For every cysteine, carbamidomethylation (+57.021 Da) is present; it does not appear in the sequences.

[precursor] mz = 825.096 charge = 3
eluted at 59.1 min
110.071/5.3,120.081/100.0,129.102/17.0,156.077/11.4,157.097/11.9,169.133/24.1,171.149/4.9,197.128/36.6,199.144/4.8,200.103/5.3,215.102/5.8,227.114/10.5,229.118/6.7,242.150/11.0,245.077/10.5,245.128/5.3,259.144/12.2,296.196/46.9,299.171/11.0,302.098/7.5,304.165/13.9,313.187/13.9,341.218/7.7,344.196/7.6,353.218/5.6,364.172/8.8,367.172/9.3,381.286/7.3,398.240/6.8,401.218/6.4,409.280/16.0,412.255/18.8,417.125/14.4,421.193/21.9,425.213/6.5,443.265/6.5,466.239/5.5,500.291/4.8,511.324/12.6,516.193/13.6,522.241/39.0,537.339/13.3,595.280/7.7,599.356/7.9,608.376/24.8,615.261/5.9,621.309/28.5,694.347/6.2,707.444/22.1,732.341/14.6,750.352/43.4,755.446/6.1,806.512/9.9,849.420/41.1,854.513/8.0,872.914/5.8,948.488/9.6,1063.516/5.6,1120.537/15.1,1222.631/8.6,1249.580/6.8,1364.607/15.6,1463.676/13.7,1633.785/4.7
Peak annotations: y1 at 156.077, y2 at 227.114, y3 at 364.172, y4 at 421.193, y5 at 522.241, y6 at 621.309, y7 at 750.352, y8 at 849.420, y8^2 at 425.213, y9 at 948.488, y10 at 1063.516, y11 at 1120.537, y12 at 1249.580, y13 at 1364.607, y14 at 1463.676, y14^2 at 732.341, y16 at 1633.785, b2 at 157.097, b3 at 304.165, b4 at 401.218, b5 at 500.291, b6 at 599.356, y17-NH3^2 at 872.914, a2 at 129.102, int PV-CO at 169.133, int VV-CO at 171.149, int PV at 197.128, int VV at 199.144, int QA at 200.103, int VD at 215.102, int VE at 229.118, int IQ at 242.150, int DE at 245.077, int FP at 245.128, int PVV at 296.196, int QAV at 299.171, int DEG at 302.098, int IQA at 313.187, int VIQ at 341.218, int VFP at 344.196, int TGHA at 367.172, int QAVV at 398.240, int PVVI at 409.280, int VIQA at 412.255, int DEGD at 417.125, int VFPV at 443.265, int PVVIQ at 537.339, int PVVIQA at 608.376, imm. H at 110.071, imm. F at 120.081
ID: GVFPVVIQAVVDEGDVVEVTGHAH - 0.99
PTMs: none; Formula: C111H173N29O35; Protein: E3 ubiquitin-protein ligase MGRN1 (MGRN1, O60291); Protein's organism: Homo sapiens; Precursor neutral mass: 2472.266 Da

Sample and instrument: The sample was obtained from Homo sapiens. Precursor fragmentation: HCD.